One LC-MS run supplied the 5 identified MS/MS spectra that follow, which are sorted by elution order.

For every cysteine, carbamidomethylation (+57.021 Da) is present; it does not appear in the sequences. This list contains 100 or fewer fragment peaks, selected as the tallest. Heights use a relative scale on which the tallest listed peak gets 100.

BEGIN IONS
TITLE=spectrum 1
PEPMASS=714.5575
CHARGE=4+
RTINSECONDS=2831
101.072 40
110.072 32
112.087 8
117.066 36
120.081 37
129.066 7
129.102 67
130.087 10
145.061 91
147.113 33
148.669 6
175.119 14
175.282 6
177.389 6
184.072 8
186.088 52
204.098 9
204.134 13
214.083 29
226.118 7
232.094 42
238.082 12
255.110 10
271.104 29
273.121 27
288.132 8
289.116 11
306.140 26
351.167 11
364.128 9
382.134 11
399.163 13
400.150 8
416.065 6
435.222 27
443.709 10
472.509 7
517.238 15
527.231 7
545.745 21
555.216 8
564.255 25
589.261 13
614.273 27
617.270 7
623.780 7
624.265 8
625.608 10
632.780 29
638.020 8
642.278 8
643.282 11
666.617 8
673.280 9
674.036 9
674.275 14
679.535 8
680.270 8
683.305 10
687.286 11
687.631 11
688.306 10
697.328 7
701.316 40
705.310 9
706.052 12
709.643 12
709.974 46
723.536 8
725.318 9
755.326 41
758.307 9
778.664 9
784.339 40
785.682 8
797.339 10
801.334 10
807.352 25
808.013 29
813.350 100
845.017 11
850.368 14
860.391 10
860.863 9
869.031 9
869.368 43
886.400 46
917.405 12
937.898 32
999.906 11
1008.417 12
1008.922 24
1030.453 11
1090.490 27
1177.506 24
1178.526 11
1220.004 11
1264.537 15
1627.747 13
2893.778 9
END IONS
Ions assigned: Q immonium (101.072), H immonium (110.072), a_2 (117.066), F immonium (120.081), y_1-H2O (129.102), y_1-NH3 (130.087), b_2 (145.061), y_1 (147.113), internal-GQ (186.088), a_3 (204.098), y_2 (204.134), b_3-H2O (214.083), b_3 (232.094), internal-SGQ-H2O (255.110), b_4-H2O (271.104), internal-SGQ (273.121), b_4 (289.116), y_7(2+) (351.167), b_5-H2O (399.163), b_5-NH3 (400.150), y_5 (435.222), y_9(2+) (443.709), y_10(2+) (517.238), y_11(2+) (545.745), y_6 (564.255), y_12(2+) (589.261), y_13-H2O(2+) (623.780), y_13-NH3(2+) (624.265), y_20(3+) (625.608), y_13(2+) (632.780), y_7-H2O (683.305), y_22(3+) (687.286), y_14-NH3(2+) (688.306), y_7 (701.316), y_15(2+) (725.318), y_24(3+) (755.326), y_25(3+) (784.339), y_17(2+) (797.339), y_26(3+) (813.350), y_19-NH3(2+) (860.863), y_19(2+) (869.368), y_9 (886.400), y_20(2+) (937.898), y_22(2+) (1030.453), y_11 (1090.490), y_12 (1177.506), y_13 (1264.537)
Matches:
1. SGSGQSSGFGQHGSGSGQSSGFGQHESGSGK selected as M+1 | 0.90
Formula: C113H168N40O48
Precursor neutral mass: 2854.201 Da (M+1 peak)
Order not fixed by the main ion series: S1-G2, G8-F9, G10-Q11, G13-S14, G15-S16, G17-Q18, G23-Q24, S27-S29

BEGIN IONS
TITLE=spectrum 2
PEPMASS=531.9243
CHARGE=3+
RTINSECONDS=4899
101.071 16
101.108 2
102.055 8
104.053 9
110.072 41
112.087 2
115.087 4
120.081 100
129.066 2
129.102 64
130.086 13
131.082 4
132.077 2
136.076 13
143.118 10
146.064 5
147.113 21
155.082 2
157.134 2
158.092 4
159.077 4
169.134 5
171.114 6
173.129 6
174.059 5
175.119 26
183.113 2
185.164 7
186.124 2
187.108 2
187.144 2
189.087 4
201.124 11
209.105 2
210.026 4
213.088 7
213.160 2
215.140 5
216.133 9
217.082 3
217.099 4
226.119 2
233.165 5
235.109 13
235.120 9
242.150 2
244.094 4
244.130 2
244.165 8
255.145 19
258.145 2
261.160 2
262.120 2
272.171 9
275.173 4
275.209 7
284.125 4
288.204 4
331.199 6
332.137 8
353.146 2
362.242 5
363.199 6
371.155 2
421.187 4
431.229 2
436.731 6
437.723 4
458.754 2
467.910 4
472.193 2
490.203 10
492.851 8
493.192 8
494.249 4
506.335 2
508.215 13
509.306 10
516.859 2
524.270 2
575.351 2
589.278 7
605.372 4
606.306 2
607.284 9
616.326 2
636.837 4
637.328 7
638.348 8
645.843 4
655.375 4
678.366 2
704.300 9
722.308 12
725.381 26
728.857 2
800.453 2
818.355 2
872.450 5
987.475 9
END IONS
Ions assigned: K immonium (101.108), E immonium (102.055), H immonium (110.072), F immonium (120.081), y_1-H2O (129.102), y_1-NH3 (130.086), internal-AS-CO (131.082), y_1 (147.113), internal-AS (159.077), internal-SV (187.108), internal-SE-CO (189.087), internal-PD (213.088), internal-SK (216.133), internal-SE (217.082), internal-FS-H2O (217.099), internal-FS (235.109), b_2 (235.120), internal-ASV (258.145), y_2 (275.209), internal-PDA (284.125), b_3-H2O (332.137), b_7-NH3(2+) (353.146), y_3 (362.242), y_6(2+) (363.199), internal-PDAS (371.155), b_4 (421.187), y_7(2+) (436.731), b_5-H2O (490.203), y_8(2+) (494.249), b_5 (508.215), y_4 (509.306), b_6-H2O (589.278), b_6 (607.284), y_5 (638.348), b_7-H2O (704.300), b_7 (722.308), y_6 (725.381), y_13(2+) (728.857), y_7 (872.450), y_8 (987.475)
Matches:
1. HPDASVN[+0.9840]FSEFSKK | 0.99
Formula: C71H104N18O24
Precursor neutral mass: 1592.751 Da
Order not fixed by the main ion series: D3-A4

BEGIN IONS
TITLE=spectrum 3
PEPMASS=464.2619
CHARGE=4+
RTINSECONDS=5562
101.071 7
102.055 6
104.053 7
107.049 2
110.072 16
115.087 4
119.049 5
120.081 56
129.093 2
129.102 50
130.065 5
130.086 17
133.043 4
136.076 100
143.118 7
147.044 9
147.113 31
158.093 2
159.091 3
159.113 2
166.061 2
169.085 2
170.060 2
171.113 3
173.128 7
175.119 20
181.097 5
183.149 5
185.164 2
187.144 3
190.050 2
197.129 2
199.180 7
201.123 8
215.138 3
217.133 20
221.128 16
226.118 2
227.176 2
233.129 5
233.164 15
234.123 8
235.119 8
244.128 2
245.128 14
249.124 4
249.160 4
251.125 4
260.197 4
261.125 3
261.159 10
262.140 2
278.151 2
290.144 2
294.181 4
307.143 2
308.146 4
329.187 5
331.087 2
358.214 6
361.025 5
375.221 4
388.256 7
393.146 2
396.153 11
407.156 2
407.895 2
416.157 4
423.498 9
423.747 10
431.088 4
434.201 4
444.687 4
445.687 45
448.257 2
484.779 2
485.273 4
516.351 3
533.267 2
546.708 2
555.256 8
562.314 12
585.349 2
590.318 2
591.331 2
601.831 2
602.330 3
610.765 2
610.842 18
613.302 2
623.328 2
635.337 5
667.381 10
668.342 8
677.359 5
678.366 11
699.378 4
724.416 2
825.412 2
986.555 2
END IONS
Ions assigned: Q immonium (101.071), H immonium (110.072), F immonium (120.081), y_1-H2O (129.102), y_1-NH3 (130.086), Y immonium (136.076), y_1 (147.113), a_2 (233.129), y_2 (260.197), b_2 (261.125), internal-PFI (358.214), y_4 (388.256), y_15(4+) (423.498), y_15(4+) M+1 (423.747), y_9-H2O(2+) (484.779), y_9-NH3(2+) (485.273), y_5 (516.351), y_10(2+) (562.314), y_11-H2O(2+) (601.831), y_11-NH3(2+) (602.330), y_11(2+) (610.842), y_12(2+) (667.381), y_9 (986.555)
Matches:
1. YPFILPHQQVDKGAIK | 0.99
Formula: C88H136N22O22
Precursor neutral mass: 1853.018 Da
Order not fixed by the main ion series: F3-I4, Q8-D11, G13-A14

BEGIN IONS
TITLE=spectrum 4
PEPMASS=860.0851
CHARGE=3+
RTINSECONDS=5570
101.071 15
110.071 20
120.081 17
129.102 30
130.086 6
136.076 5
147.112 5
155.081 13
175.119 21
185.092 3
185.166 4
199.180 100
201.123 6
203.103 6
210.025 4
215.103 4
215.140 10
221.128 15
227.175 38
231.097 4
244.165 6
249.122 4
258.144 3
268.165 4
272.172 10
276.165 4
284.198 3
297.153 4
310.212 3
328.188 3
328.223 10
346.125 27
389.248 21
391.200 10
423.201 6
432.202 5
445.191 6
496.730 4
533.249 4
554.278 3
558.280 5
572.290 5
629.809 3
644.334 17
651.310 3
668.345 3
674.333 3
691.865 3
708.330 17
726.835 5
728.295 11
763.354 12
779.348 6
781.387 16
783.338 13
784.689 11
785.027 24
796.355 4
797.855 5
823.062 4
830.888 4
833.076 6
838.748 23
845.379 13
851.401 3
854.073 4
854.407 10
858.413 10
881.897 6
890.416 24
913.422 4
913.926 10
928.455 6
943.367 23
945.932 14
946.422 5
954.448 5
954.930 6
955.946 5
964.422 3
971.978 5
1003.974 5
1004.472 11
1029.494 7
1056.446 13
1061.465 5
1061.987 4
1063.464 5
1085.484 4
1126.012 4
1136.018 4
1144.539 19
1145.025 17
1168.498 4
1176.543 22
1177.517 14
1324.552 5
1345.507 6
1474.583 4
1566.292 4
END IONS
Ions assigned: Q immonium (101.071), H immonium (110.071), F immonium (120.081), y_1 (175.119), a_2 (199.180), internal-TE-CO (203.103), internal-DV (215.103), internal-IT (215.140), b_2 (227.175), internal-TE (231.097), y_2 (276.165), b_3-H2O (310.212), b_3 (328.223), internal-TED (346.125), y_3 (389.248), y_7-CH4SO(2+) (391.200), y_7(2+) (423.201), internal-TEDV (445.191), y_8(2+) (496.730), b_5-H2O (554.278), b_5 (572.290), b_11(2+) (629.809), y_6-CH4SO (644.334), y_5 (651.310), y_6 (708.330), y_7-CH4SO (781.387), y_20(3+) (784.689), y_20(3+) M+1 (785.027), y_13(2+) (797.855), precursor-CH4SO(3+) (838.748), y_7 (845.379), precursor-H2O(3+) (854.073), precursor-NH3(3+) (854.407), b_15-H2O(2+) (858.413), y_15-NH3(2+) (881.897), y_15(2+) (890.416), y_8-CH4SO (928.455), y_16-NH3(2+) (945.932), y_16(2+) (954.448), b_17-NH3(2+) (955.946), y_17-CH4SO(2+) (971.978), y_17(2+) (1003.974), y_19(2+) (1126.012), y_20-CH4SO(2+) (1144.539), y_20(2+) (1176.543)
Matches:
1. LITEDVQGKNCLTNFHGM[+15.9949]DLTR | 0.99
Formula: C108H176N32O37S2
Precursor neutral mass: 2577.233 Da
Order not fixed by the main ion series: E4-D5, G8-K9, N10-C11, L12-N14, M18-D19

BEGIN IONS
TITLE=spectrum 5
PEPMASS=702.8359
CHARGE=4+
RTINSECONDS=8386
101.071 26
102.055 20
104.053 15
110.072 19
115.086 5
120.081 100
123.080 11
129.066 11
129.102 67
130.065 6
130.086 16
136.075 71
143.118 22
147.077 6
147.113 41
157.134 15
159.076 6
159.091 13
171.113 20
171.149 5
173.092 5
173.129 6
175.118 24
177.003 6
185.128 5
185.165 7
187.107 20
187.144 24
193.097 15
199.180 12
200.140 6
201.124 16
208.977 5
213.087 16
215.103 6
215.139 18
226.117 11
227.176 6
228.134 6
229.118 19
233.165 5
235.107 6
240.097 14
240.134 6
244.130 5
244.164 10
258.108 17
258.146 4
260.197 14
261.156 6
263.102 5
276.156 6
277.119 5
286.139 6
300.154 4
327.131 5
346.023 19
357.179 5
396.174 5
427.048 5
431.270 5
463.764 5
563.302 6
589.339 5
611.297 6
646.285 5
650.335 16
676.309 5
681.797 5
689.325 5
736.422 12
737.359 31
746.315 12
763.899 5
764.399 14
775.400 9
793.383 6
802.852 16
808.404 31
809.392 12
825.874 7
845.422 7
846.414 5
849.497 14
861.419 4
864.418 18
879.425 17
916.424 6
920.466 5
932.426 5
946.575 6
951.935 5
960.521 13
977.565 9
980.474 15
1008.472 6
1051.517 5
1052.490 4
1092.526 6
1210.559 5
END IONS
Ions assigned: Q immonium (101.071), a_1 (102.055), M immonium (104.053), F immonium (120.081), y_1-H2O (129.102), y_2-NH3(2+) (130.065), y_1-NH3 (130.086), Y immonium (136.075), y_1 (147.113), b_2-H2O (240.134), b_2 (258.146), y_2 (276.156), internal-ALD (300.154), y_5 (563.302), b_10-H2O(2+) (611.297), y_6 (650.335), b_5-H2O (676.309), y_7 (737.359), b_6 (793.383), y_8 (808.404), b_7-H2O (846.414), y_9-H2O (861.419), b_7 (864.418), y_9 (879.425), y_10 (980.474), y_11 (1051.517), b_9 (1092.526), y_22-NH3(2+) (1210.559)
Matches:
1. EKLCYVALDFEQEMATAASSSSLEK selected as M+1 | 0.90
Formula: C120H191N29O44S2
Precursor neutral mass: 2807.314 Da (M+1 peak)
Order not fixed by the main ion series: E1-K2, L3-V6, L8-D9, F10-M14, S21-L23

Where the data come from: Sampled organism(s): Homo sapiens. The study explains cell-type-specific proliferative responses to erythropoietin through the abundance of AKT and ERK pathway proteins, combining quantitative measurements with mathematical modelling. This dataset is a label-free, proteome-wide quantification of unstimulated primary human erythroid progenitor (CFU-E) cells from three healthy donors. Copy numbers were estimated with the proteomic ruler method to parameterise the model. Conditions of this sample: strain: primary erythroid progenitor (CFU-E) cells; material: whole cell lysate; clinical group: healthy donor; treatment: unstimulated, growth factor deprived; method: label-free LC-MS/MS, Q Exactive. Proteins were subjected to digestion with trypsin. Fragmentation mode: HCD.